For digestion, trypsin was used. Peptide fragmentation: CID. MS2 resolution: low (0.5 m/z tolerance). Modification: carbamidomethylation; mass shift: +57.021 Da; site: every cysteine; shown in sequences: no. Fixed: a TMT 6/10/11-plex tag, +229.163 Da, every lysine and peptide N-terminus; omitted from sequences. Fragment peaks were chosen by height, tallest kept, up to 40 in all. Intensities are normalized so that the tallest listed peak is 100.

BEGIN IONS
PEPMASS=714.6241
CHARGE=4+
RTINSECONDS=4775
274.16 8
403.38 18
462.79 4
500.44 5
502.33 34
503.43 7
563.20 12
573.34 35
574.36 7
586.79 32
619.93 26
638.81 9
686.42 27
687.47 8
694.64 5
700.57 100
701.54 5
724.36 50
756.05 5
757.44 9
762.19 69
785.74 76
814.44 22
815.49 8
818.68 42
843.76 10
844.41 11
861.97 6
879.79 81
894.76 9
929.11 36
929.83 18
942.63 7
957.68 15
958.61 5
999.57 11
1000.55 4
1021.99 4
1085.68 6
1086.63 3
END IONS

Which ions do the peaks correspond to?
274.16,y2
403.38,y3
500.44,y10^2
502.33,y4
503.43,y4 13C
573.34,y5
574.36,y5 13C
686.42,y6
687.47,y6 13C
757.44,y7
814.44,y8
815.49,y8 13C
844.41,b12^2
879.79,b13^2
929.11,b14^2
942.63,y9
957.68,b15^2
999.57,y10
1000.55,y10 13C
1021.99,b16^2

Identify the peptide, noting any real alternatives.
VGQILHPEECMYAVGQGALAVEVR
Chance of being right: 0.99

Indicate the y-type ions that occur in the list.
y2, y3, y4, y5, y6, y7, y8, y9 and y10.

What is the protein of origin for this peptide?
Porphobilinogen deaminase (Hmbs, P22907, Mus musculus), residues 202 to 225.

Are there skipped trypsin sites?
There are none.